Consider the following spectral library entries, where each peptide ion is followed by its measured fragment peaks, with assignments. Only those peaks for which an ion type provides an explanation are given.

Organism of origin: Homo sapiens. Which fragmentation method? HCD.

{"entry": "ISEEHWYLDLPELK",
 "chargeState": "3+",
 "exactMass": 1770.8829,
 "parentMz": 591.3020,
 "mz": [129.103,130.086,136.076,147.113,159.092,173.129,201.124,227.103,260.197,267.108,324.144,459.213,483.185,486.291,599.379,714.401,827.479,829.908,830.409,945.418,990.551,1173.520,1176.620],
 "I": [224,128,620,168,172,200,158,233,531,133,167,192,599,936,634,241,197,821,1000,288,741,304,467],
 "ion": ["y1-H2O+","y1-NH3+","immonium Y","y1+","immonium W","a2+","b2+","internal PE","y2+","internal EH","internal HW","b4+","internal SEEH","y4+","y5+","y6+","y7+","y13++","y13++ iso1","b7+","y8+","b9+","y9+"]}
ID confidence: secure, 99%